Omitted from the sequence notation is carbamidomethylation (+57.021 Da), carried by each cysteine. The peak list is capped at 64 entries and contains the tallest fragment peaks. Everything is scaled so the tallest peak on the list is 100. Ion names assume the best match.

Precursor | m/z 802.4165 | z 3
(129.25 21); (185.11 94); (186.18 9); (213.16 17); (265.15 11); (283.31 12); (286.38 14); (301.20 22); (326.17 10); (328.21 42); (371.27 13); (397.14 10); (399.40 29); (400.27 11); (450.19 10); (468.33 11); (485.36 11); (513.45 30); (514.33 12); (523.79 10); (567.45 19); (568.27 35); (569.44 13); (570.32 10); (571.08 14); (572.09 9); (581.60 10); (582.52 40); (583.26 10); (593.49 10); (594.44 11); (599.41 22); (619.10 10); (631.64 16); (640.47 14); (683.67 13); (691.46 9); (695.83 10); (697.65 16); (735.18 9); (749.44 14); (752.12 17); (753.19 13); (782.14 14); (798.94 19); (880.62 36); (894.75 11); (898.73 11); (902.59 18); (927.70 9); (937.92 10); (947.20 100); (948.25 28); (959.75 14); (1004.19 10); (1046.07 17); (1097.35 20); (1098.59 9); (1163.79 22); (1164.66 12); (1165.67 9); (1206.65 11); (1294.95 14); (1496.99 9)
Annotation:
185.11 a2
213.16 b2
328.21 b3
399.40 b4
400.27 b4 isotope
513.45 y4 or b5
582.52 y10(2+) or a6
697.65 b7 or y6-18
880.62 b17-18(2+)
898.73 y16(2+)
947.20 y17(2+) or b18(2+)
1004.19 y18(2+)
1097.35 y20(2+)
1163.79 y10
1164.66 y10 isotope
1294.95 y11
1496.99 y13
ID: VIDANPSLVAMMPHTLSDQPLR
Est. probability: 90%
Modifications: none; Calculated monoisotopic mass: 2404.2243 Da; Bonds covered: 7 of 21; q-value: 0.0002

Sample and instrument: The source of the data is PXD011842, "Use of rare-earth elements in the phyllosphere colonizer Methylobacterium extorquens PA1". Species: Methylorubrum extorquens PA1. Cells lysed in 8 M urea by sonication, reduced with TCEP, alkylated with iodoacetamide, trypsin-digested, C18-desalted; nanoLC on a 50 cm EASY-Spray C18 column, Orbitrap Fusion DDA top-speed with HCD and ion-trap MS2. The sample: strain: PA1; material: bacterial cells. The protease used was trypsin. These are HCD spectra acquired on Orbitrap Fusion. Fragment tolerance: 0.5 m/z.